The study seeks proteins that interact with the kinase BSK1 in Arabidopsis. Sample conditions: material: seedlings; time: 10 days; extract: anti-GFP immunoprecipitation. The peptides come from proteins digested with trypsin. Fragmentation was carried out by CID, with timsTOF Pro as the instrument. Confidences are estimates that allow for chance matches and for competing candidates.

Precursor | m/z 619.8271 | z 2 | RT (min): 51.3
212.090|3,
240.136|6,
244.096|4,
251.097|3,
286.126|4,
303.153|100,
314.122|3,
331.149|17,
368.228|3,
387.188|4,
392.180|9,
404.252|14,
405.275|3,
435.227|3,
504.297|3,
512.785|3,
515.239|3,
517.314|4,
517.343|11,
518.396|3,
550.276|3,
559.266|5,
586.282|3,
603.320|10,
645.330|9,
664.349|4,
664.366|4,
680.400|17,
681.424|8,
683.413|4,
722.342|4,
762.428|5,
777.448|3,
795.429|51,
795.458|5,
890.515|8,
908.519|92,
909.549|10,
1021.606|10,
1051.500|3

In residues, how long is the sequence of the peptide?
The peptide is 10 residues long.

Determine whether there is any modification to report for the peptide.
Yes, report carbamidomethylation on the N-terminus and carbamidomethylation on C1.

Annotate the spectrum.
a(2): 303.153
b(2): 331.149
y(4): 404.252
internal YLGT: 435.227
y(5): 517.343
b(4): 559.266
y(6): 680.400
y(7): 795.429
y(8)-18: 890.515
y(8): 908.519
y(9): 1021.606

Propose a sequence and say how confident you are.
(+57.02)-C(+57.02)ILDYLGTVK
Probability: 0.90

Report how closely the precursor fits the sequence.
The m/z calculates to 619.8261, so the error is +1.6 ppm.

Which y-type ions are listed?
y4, y5, y6, y7, y8 and y9.